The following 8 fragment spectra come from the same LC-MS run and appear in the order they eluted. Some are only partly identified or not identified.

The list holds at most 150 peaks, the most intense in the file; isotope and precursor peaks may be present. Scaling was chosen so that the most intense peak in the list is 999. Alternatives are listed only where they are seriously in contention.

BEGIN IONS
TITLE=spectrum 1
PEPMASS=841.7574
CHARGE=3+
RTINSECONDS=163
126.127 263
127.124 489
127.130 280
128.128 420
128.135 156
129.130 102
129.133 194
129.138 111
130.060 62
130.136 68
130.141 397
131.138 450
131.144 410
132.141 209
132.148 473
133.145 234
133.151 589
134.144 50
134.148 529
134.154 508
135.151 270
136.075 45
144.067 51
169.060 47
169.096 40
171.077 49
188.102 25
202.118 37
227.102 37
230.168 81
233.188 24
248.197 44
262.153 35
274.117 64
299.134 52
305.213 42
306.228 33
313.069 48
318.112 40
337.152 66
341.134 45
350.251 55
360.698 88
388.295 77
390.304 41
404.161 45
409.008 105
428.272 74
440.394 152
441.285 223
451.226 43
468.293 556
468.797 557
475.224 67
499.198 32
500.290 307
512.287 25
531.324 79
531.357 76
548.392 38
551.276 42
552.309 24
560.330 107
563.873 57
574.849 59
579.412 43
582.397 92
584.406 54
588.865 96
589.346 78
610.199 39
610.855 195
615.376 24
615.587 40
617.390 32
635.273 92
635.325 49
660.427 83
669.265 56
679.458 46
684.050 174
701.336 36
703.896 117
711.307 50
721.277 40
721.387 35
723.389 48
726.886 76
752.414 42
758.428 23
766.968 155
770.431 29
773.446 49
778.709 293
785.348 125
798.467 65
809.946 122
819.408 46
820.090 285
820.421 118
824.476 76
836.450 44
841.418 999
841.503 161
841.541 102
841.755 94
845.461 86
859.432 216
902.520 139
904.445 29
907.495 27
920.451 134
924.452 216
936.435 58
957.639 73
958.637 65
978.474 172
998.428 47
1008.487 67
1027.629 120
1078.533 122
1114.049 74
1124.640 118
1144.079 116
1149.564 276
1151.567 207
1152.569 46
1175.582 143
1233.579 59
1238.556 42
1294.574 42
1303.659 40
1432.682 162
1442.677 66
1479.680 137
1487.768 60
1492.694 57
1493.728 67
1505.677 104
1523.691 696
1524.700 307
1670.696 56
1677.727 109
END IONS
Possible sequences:
- [+304.2071]-K[+304.2071]M[+15.9949]DPSTC[+57.0215]ASTGSVQWSR with an M+1 precursor (0.55)
Explained peaks: reporter ion 126.127 | reporter ion 127.124 | reporter ion 127.130 | reporter ion 128.128 | reporter ion 128.135 | reporter ion 129.130 | reporter ion 129.133 | reporter ion 129.138 | reporter ion 130.136 | reporter ion 130.141 | reporter ion 131.138 | reporter ion 131.144 | reporter ion 132.141 | reporter ion 132.148 | reporter ion 133.145 | reporter ion 133.151 | reporter ion 134.144 | reporter ion 134.148 | reporter ion 134.154 | reporter ion 135.151 | y2 262.153 | intact tag 305.213 | b3²⁺ 500.290 | y7 819.408 | p-CH4SO³⁺ 820.090 | p-CH4SO³⁺ isotope 820.421 | p³⁺ 841.418 | p³⁺ isotope 841.755 | y8 920.451 | b12²⁺ 924.452 | y10 1078.533 | y11 1238.556 | y14-H2O 1505.677 | y14 1523.691 | y14 isotope 1524.700

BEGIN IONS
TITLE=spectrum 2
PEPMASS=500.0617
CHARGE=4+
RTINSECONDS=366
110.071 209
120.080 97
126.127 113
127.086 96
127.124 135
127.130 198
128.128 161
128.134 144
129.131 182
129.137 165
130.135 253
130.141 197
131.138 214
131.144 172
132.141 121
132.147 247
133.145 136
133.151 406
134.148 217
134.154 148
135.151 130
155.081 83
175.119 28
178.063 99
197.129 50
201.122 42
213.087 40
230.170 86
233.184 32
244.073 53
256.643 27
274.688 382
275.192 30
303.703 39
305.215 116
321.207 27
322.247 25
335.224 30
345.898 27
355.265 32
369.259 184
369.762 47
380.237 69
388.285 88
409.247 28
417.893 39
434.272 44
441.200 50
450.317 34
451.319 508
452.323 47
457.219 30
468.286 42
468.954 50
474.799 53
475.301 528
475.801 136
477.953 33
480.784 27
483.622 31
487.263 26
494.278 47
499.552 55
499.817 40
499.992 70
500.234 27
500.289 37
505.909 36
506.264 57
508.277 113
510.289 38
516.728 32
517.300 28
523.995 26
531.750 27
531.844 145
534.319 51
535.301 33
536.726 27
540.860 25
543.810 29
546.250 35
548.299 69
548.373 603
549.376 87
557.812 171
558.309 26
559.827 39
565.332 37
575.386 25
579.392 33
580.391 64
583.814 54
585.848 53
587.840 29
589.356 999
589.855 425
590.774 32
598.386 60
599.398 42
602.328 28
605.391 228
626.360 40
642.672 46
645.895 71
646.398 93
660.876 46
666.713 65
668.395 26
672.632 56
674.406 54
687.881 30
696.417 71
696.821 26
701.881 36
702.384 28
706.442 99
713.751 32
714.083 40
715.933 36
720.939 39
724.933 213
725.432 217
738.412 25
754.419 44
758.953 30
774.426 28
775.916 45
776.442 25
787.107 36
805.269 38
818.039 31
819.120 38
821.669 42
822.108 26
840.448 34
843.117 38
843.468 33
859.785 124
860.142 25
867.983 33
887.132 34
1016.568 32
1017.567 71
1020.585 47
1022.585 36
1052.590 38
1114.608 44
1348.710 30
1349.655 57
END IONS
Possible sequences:
- [+304.2071]-K[+304.2071]PDIDITGPK[+304.2071] with an M+1 precursor (0.99)
Mods: a TMTpro tag on the N-terminus, a TMTpro tag on K1 and a TMTpro tag on K10
From protein: Neuroblast differentiation-associated protein AHNAK (AHNAK, Q09666)
Location: 3375-3384
Taxon: Homo sapiens
Explained peaks: reporter ion 126.127 | internal-GP-CO 127.086 | reporter ion 127.124 | reporter ion 127.130 | reporter ion 128.128 | reporter ion 128.134 | reporter ion 129.131 | reporter ion 129.137 | reporter ion 130.135 | reporter ion 130.141 | reporter ion 131.138 | reporter ion 131.144 | reporter ion 132.141 | reporter ion 132.147 | reporter ion 133.145 | reporter ion 133.151 | reporter ion 134.148 | reporter ion 134.154 | reporter ion 135.151 | internal-GP 155.081 | internal-PD 213.087 | y2²⁺ 274.688 | y2²⁺ isotope 275.192 | intact tag 305.215 | b1²⁺ 369.259 | b1²⁺ isotope 369.762 | internal-PDID 441.200 | y1 451.319 | y1 isotope 452.323 | b3²⁺ 475.301 | b3²⁺ isotope 475.801 | b4²⁺ 531.844 | y2 548.373 | y2 isotope 549.376 | b5²⁺ 589.356 | b5²⁺ isotope 589.855 | y3 605.391 | b6²⁺ 645.895 | b6²⁺ isotope 646.398 | b7²⁺ 696.417 | y4 706.442 | b8-H2O²⁺ 715.933 | b8²⁺ 724.933 | b8²⁺ isotope 725.432

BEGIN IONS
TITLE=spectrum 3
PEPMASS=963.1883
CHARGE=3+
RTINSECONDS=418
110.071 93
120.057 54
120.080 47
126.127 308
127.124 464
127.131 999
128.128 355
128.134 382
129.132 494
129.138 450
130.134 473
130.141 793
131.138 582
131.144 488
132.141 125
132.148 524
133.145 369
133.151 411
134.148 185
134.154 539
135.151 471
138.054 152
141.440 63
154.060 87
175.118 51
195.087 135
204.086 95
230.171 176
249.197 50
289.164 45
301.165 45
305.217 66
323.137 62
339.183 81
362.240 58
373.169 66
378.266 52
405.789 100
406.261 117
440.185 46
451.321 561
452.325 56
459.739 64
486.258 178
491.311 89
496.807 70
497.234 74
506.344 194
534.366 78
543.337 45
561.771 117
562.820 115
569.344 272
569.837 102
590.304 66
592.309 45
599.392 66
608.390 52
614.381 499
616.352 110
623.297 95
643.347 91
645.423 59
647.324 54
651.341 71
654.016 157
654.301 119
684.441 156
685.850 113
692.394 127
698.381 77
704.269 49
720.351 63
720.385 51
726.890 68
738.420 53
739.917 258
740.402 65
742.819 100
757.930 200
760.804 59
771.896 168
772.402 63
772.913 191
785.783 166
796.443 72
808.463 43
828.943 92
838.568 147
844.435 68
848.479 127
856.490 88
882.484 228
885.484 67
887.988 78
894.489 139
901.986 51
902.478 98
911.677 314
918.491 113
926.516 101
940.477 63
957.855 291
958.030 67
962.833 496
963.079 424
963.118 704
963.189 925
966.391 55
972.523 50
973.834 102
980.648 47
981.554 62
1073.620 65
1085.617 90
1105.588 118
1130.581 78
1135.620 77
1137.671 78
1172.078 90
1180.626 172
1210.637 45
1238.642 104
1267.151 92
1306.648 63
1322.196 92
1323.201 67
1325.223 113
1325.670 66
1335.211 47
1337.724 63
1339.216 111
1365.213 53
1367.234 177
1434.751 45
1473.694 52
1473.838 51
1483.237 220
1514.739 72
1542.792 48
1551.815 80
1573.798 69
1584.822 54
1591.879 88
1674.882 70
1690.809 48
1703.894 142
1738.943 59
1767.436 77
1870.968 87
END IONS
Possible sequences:
- [+304.2071]-TK[+304.2071]PSDEEM[+15.9949]LFIYGHYK[+304.2071] with an M+1 precursor (0.99)
Mods: a TMTpro tag on the N-terminus, a TMTpro tag on K2, oxidation on M8 and a TMTpro tag on K16
From protein: Acyl-CoA-binding protein (DBI, P07108)
Location: 18-33
Taxon: Homo sapiens
Explained peaks: imm. H 110.071 | imm. F 120.080 | reporter ion 126.127 | reporter ion 127.124 | reporter ion 127.131 | reporter ion 128.128 | reporter ion 128.134 | reporter ion 129.132 | reporter ion 129.138 | reporter ion 130.134 | reporter ion 130.141 | reporter ion 131.138 | reporter ion 131.144 | reporter ion 132.141 | reporter ion 132.148 | reporter ion 133.145 | reporter ion 133.151 | reporter ion 134.148 | reporter ion 134.154 | reporter ion 135.151 | a1 378.266 | b1 406.261 | y1 451.321 | y1 isotope 452.325 | y5²⁺ 486.258 | b5²⁺ 569.344 | y2 614.381 | y7²⁺ 616.352 | b7²⁺ 698.381 | b8²⁺ 771.896 | b8²⁺ isotope 772.402 | y4 808.463 | b2 838.568 | b10²⁺ 901.986 | b5 1137.671 | b8 1542.792 | b9-CH4SO 1591.879 | b10-CH4SO 1738.943

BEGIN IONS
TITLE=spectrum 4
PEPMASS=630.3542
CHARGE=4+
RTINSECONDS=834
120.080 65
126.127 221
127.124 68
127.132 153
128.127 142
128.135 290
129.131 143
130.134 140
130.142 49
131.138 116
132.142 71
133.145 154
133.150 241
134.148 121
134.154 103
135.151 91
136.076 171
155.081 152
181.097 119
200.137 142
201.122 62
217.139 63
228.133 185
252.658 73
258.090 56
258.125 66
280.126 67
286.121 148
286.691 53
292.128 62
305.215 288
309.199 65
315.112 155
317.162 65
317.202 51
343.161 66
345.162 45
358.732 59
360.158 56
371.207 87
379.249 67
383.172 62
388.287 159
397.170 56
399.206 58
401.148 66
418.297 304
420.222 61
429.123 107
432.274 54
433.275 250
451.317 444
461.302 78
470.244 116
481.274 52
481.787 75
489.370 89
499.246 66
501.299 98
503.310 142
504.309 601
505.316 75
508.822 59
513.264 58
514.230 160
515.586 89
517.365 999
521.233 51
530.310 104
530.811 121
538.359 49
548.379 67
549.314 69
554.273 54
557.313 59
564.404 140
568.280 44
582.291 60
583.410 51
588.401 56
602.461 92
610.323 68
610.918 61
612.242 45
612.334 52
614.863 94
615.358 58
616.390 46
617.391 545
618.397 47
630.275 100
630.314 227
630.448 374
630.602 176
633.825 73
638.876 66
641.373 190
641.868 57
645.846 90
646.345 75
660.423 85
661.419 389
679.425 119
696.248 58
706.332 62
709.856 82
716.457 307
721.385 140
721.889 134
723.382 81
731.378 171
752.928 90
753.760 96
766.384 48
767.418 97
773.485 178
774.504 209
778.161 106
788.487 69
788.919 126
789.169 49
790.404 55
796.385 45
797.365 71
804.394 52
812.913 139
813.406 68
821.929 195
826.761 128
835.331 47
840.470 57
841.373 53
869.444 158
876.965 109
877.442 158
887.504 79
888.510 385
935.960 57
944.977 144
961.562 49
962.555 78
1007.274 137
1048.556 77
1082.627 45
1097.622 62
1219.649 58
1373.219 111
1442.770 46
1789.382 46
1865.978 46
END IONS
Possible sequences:
- [+304.2071]-QAIVGDINIAC[+57.0215]PGMLD[-18.0106]LK[+304.2071] (0.90)
Mods: a TMTpro tag on the N-terminus, carbamidomethylation on C11, dehydration on D16 and a TMTpro tag on K18
From protein: Acyl-CoA-binding domain-containing protein 7 (ACBD7, Q8N6N7)
Location: 35-52
Taxon: Homo sapiens
Explained peaks: reporter ion 126.127 | reporter ion 127.124 | reporter ion 127.132 | reporter ion 128.127 | reporter ion 128.135 | reporter ion 129.131 | reporter ion 130.134 | reporter ion 130.142 | reporter ion 131.138 | reporter ion 132.142 | reporter ion 133.145 | reporter ion 133.150 | reporter ion 134.148 | reporter ion 134.154 | reporter ion 135.151 | internal-PGM 286.121 | intact tag 305.215 | internal-C[+57.0215]PG 315.112 | internal-DIN 343.161 | y4-NH3²⁺ 379.249 | internal-PGML 399.206 | b1 433.275 | y1 451.317 | y6²⁺ 481.787 | b2 504.309 | b2 isotope 505.316 | y7²⁺ 530.310 | y7²⁺ isotope 530.811 | y2 564.404 | y8²⁺ 610.323 | b3 617.391 | b3 isotope 618.397 | y9²⁺ 645.846 | y9²⁺ isotope 646.345 | y3 661.419 | b4 716.457 | b5 773.485 | y4 774.504 | b6 888.510 | y6 962.555 | b8-H2O 1097.622 | y8 1219.649 | b11-NH3 1442.770

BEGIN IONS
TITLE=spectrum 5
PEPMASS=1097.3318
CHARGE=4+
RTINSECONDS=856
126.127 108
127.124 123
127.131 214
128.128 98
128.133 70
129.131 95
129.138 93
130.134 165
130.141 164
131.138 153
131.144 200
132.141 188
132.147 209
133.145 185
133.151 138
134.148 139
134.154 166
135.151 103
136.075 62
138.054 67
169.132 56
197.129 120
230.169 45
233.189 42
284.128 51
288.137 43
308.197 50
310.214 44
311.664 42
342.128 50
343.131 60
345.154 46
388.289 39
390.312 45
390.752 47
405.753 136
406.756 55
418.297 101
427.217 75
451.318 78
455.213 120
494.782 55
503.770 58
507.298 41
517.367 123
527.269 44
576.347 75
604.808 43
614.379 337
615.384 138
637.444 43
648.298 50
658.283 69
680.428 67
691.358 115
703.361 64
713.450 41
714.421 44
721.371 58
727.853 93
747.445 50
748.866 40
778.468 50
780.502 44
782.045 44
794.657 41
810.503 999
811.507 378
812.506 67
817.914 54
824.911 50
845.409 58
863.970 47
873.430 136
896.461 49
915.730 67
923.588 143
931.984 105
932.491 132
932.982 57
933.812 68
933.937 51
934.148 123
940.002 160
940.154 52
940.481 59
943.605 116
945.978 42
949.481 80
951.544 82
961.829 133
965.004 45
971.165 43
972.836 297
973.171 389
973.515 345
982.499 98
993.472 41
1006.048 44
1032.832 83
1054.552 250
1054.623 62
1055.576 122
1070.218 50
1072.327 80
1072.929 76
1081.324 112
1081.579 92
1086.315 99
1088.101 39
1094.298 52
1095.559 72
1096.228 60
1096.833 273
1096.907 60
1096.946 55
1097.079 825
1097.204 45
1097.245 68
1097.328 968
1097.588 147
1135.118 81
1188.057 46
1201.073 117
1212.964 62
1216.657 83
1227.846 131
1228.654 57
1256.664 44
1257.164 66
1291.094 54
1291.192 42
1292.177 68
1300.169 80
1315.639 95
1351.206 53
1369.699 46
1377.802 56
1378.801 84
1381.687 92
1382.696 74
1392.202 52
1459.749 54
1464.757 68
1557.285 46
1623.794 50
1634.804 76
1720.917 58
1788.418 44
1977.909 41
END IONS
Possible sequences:
- [+304.2071]-LVYVC[+57.0215]DPVLGDK[+304.2071]WDGEGSM[+15.9949]YVPEDLLPVYK[+304.2071] with an M+1 precursor (0.85)
Mods: a TMTpro tag on the N-terminus, carbamidomethylation on C5, a TMTpro tag on K12, oxidation on M19 and a TMTpro tag on K30
From protein: Pyridoxal kinase (PDXK, O00764)
Location: 108-137
Taxon: Homo sapiens
Explained peaks: reporter ion 126.127 | reporter ion 127.124 | reporter ion 127.131 | reporter ion 128.128 | reporter ion 128.133 | reporter ion 129.131 | reporter ion 129.138 | reporter ion 130.134 | reporter ion 130.141 | reporter ion 131.138 | reporter ion 131.144 | reporter ion 132.141 | reporter ion 132.147 | reporter ion 133.145 | reporter ion 133.151 | reporter ion 134.148 | reporter ion 134.154 | reporter ion 135.151 | imm. Y 136.075 | internal-PVL 310.214 | internal-PED 342.128 | y4²⁺ 405.753 | b1 418.297 | y1 451.318 | internal-PEDL 455.213 | b2 517.367 | y7²⁺ 576.347 | y2 614.379 | y2 isotope 615.384 | b3 680.428 | y3 713.450 | y4 810.503 | y4 isotope 811.507 | y4 2nd isotope 812.506 | y5 923.588 | b6 1054.552 | p⁴⁺ 1097.079 | p⁴⁺ isotope 1097.328 | p⁴⁺ 2nd isotope 1097.588 | b14²⁺ 1135.118 | y18-NH3²⁺ 1201.073 | b17²⁺ 1256.664 | b17²⁺ isotope 1257.164 | b18²⁺ 1300.169 | y9 1377.802 | y9 isotope 1378.801 | b26²⁺ 1788.418

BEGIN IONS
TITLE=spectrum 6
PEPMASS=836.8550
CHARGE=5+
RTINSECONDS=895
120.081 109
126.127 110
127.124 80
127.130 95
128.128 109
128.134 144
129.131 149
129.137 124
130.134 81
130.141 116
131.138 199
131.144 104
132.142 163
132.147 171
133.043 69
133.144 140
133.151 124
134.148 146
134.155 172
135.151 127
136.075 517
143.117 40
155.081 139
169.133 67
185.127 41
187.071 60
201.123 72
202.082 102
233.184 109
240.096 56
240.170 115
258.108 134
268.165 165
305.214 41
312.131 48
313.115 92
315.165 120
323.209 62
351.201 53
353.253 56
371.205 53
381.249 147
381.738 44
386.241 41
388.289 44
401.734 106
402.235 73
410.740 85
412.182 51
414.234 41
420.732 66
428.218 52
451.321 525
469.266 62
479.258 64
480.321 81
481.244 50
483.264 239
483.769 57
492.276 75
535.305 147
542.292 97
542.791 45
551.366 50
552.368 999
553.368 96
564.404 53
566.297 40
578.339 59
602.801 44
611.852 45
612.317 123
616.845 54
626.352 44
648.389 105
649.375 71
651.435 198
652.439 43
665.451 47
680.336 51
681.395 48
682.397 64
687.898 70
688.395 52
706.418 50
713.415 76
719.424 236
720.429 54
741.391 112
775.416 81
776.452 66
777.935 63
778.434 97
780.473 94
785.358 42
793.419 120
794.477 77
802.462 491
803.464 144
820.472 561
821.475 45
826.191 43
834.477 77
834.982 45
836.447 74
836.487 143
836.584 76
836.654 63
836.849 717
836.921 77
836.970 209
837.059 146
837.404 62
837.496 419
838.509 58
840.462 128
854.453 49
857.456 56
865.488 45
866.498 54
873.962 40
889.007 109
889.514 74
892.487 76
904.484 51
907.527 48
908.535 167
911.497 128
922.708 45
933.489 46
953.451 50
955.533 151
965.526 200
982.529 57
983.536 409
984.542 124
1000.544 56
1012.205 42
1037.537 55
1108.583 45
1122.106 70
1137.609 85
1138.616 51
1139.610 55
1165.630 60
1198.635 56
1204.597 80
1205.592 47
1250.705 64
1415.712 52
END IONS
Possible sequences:
- [+304.2071]-TELATYPGIIVSNIC[+57.0215]PGPVQSNIVENSLAGEVTK[+304.2071] with an M+1 precursor (0.90)
Mods: a TMTpro tag on the N-terminus, carbamidomethylation on C15 and a TMTpro tag on K34
From protein: Dehydrogenase/reductase SDR family member 7 (DHRS7, Q9Y394)
Location: 219-252
Taxon: Homo sapiens
Explained peaks: reporter ion 126.127 | reporter ion 127.124 | reporter ion 127.130 | reporter ion 128.128 | reporter ion 128.134 | reporter ion 129.131 | reporter ion 129.137 | reporter ion 130.134 | reporter ion 130.141 | reporter ion 131.138 | reporter ion 131.144 | reporter ion 132.142 | reporter ion 132.147 | imm. C(cam) 133.043 | reporter ion 133.144 | reporter ion 133.151 | reporter ion 134.148 | reporter ion 134.155 | reporter ion 135.151 | imm. Y 136.075 | internal-PG 155.081 | internal-LA 185.127 | internal-GE 187.071 | internal-SL 201.123 | internal-SN 202.082 | internal-AGE-H2O 240.096 | internal-AGE 258.108 | internal-PGI 268.165 | intact tag 305.214 | internal-SNI 315.165 | internal-PGPV 351.201 | internal-PGII 381.249 | y4-H2O²⁺ 381.738 | y5-NH3²⁺ 410.740 | internal-IVSN 414.234 | y1 451.321 | internal-PGPVQ 479.258 | internal-PGIIV 480.321 | b2 535.305 | y2 552.368 | y2 isotope 553.368 | internal-PGPVQS 566.297 | y9²⁺ 611.852 | b3 648.389 | y3 651.435 | y3 isotope 652.439 | b4 719.424 | b4 isotope 720.429 | y4 780.473 | b5-H2O 802.462 | b5-H2O isotope 803.464 | b5 820.472 | b5 isotope 821.475 | p⁵⁺ 836.654 | p⁵⁺ isotope 836.849 | y6 908.535 | b6-H2O 965.526 | b6 983.536 | b6 isotope 984.542 | y19²⁺ 1122.106 | b8 1137.609 | b8 isotope 1138.616 | b8 2nd isotope 1139.610 | b9 1250.705

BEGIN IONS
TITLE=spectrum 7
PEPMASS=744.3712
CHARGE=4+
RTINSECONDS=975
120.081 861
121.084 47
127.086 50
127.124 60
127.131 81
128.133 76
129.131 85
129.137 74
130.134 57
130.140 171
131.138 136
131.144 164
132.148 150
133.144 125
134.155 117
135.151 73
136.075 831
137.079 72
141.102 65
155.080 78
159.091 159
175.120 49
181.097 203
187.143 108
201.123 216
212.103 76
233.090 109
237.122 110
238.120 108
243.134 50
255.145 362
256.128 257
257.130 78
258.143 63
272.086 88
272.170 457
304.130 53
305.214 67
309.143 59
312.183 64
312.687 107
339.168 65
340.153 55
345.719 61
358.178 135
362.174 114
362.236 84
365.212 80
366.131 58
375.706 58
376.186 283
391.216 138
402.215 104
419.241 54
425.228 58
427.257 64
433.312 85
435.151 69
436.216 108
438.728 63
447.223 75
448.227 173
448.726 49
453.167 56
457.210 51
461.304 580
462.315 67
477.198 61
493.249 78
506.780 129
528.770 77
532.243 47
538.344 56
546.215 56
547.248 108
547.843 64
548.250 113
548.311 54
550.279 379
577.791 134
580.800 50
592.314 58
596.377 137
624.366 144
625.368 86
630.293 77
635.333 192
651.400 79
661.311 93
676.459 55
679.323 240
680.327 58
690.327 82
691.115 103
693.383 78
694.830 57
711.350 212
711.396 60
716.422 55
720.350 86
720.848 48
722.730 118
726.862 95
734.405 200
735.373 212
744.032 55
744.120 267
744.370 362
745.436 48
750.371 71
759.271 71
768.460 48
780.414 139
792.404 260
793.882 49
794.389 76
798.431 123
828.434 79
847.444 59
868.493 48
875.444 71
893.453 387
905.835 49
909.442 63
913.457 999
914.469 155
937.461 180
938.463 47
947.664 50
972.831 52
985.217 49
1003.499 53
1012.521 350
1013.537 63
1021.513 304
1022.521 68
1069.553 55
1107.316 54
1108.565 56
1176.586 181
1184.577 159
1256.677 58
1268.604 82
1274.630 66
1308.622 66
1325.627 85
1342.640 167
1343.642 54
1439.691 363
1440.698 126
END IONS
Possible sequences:
- [+304.2071]-GVYSSDVFDIFPGTYQTLEMFPR with an M+1 precursor (0.99)
Mods: a TMTpro tag on the N-terminus
From protein: Ceruloplasmin (CP, P00450)
Location: 1009-1031
Taxon: Homo sapiens
Explained peaks: imm. F 120.081 | imm. F isotope 121.084 | internal-PG-CO 127.086 | reporter ion 127.124 | reporter ion 127.131 | reporter ion 128.133 | reporter ion 129.131 | reporter ion 129.137 | reporter ion 130.134 | reporter ion 130.140 | reporter ion 131.138 | reporter ion 131.144 | reporter ion 132.148 | reporter ion 133.144 | reporter ion 134.155 | reporter ion 135.151 | imm. Y 136.075 | imm. Y isotope 137.079 | internal-PG 155.080 | y1 175.120 | internal-LE 243.134 | y2-NH3 255.145 | internal-PGT 256.128 | internal-PGT isotope 257.130 | y2 272.170 | intact tag 305.214 | b1 362.236 | internal-FDI 376.186 | y3-NH3 402.215 | y3 419.241 | a2 433.312 | b2 461.304 | internal-DVFD 477.198 | internal-PGTYQ 547.248 | internal-PGTYQ isotope 548.250 | y4 550.279 | a3 596.377 | b3 624.366 | b3 isotope 625.368 | y5-H2O 661.311 | y5 679.323 | y5 isotope 680.327 | b4-H2O 693.383 | y12-H2O²⁺ 711.350 | b4 711.396 | y12²⁺ 720.350 | y12²⁺ isotope 720.848 | p⁴⁺ 744.120 | p⁴⁺ isotope 744.370 | b5-H2O 780.414 | y6 792.404 | y13²⁺ 793.882 | y13²⁺ isotope 794.389 | b5 798.431 | y7-H2O 875.444 | y7 893.453 | b6 913.457 | y8-H2O 1003.499 | b7 1012.521 | y8 1021.513 | y8 isotope 1022.521 | y9 1184.577 | y10-NH3 1268.604 | b9 1274.630 | y11-NH3 1325.627 | y11 1342.640 | y11 isotope 1343.642 | y12 1439.691 | y12 isotope 1440.698

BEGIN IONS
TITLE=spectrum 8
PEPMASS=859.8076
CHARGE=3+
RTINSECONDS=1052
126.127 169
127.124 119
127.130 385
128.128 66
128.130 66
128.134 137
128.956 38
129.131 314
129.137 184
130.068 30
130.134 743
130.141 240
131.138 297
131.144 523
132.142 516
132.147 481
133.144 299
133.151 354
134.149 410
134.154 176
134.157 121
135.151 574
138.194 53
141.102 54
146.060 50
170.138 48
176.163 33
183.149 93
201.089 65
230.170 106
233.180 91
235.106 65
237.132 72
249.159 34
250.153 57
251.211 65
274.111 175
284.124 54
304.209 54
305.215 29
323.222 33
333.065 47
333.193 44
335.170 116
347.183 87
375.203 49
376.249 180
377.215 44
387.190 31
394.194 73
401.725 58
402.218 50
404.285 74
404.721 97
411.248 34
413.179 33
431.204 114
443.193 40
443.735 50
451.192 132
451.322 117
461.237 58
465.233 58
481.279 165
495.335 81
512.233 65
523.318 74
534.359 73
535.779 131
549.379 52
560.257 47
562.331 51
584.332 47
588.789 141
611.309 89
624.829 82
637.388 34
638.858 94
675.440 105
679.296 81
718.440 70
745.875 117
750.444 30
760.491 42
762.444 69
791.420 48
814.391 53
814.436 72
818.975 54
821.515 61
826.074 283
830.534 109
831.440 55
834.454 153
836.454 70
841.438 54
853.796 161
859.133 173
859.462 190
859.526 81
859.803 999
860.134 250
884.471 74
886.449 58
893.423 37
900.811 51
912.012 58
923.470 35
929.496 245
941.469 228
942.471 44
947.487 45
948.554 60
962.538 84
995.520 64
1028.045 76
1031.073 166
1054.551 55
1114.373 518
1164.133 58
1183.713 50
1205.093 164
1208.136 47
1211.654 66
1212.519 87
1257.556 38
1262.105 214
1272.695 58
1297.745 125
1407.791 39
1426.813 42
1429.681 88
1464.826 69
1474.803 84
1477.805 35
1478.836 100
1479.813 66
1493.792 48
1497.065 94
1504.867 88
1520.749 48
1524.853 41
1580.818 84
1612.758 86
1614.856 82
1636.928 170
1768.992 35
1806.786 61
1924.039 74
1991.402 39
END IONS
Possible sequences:
- [+304.2071]-AFMTADLPNELIELLEK[+304.2071] and a sodium ion in place of a proton (+21.982 Da), position not fixed by the fragments (0.90)
Explained peaks: reporter ion 126.127 | reporter ion 127.124 | reporter ion 127.130 | reporter ion 128.128 | reporter ion 128.130 | reporter ion 128.134 | reporter ion 129.131 | reporter ion 129.137 | reporter ion 130.134 | reporter ion 130.141 | reporter ion 131.138 | reporter ion 131.144 | reporter ion 132.142 | reporter ion 132.147 | reporter ion 133.144 | reporter ion 133.151 | reporter ion 134.149 | reporter ion 134.154 | reporter ion 134.157 | reporter ion 135.151 | intact tag 305.215 | b1 376.249 | y1 451.322 | b2 523.318 | y3-H2O 675.440 | y10²⁺ 762.444 | y11²⁺ 818.975 | p-H2O³⁺ 853.796 | p³⁺ 859.803 | p³⁺ isotope 860.134 | y13²⁺ 912.012 | b6-H2O 923.470 | b6 941.469 | b6 isotope 942.471 | y14²⁺ 962.538 | y15²⁺ 1028.045 | b7 1054.551 | y7 1183.713 | y9 1426.813 | y11 1636.928 | y14 1924.039

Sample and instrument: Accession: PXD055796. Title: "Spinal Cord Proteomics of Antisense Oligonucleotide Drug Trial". Sample source (organism): Homo sapiens. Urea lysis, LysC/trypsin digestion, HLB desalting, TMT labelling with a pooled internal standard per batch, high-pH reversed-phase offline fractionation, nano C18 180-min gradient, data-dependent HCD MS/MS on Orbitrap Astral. The sample: run type: fraction series; material: spinal cord tissue; extract: high-pH reversed-phase peptide fraction; fraction: 06. Digestion was done with trypsin. Measured on Orbitrap Astral (HCD).